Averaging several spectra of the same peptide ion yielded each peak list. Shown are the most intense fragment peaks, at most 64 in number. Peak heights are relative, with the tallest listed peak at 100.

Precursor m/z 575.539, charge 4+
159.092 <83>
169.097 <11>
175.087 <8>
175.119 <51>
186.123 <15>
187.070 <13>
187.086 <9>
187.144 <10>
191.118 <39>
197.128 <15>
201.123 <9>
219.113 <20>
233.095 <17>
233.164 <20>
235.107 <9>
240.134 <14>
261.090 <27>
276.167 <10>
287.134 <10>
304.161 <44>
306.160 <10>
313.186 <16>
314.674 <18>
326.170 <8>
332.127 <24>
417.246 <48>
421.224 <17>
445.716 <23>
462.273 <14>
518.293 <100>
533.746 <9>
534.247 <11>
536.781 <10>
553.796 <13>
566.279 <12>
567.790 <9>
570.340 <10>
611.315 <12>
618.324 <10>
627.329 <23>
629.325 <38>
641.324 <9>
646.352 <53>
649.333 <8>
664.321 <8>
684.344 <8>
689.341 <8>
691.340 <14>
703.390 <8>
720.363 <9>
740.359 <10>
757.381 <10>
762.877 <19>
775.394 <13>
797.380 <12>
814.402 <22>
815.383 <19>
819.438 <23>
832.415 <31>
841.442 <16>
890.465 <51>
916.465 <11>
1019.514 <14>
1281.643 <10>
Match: [+57.0215]-AFAKTDKDSLFWGEQTIER
ID confidence: leaning
Could also be: AFAK[+57.0215]TDKDSLFWGEQTIER, doubtful; AFAKTD[+57.0215]KDSLFWGEQTIER, doubtful
These differ only in where the modification sits.
Protein: Uncharacterized protein YccJ (yccJ, P0AB14)
Protein's organism: Escherichia coli
Interpreted peaks, assuming the first:
* 159.092 = immonium W
* 175.119 = y1
* 187.070 = int GE
* 191.118 = int FA-28
* 201.123 = int SL
* 219.113 = int FA
* 287.134 = y2-17
* 304.161 = y2
* 314.674 = y5-18(2+)
* 417.246 = y3
* 518.293 = y4
* 567.790 = b10(2+)
* 629.325 = y5-17
* 641.324 = b11(2+)
* 646.352 = y5
* 691.340 = b6
* 757.381 = y6-18
* 762.877 = b13(2+)
* 775.394 = y6
* 814.402 = y7-18
* 815.383 = y7-17
* 819.438 = b7
* 832.415 = y7
* 1281.643 = b11

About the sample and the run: The sample derives from Escherichia coli. Fragmentation by HCD.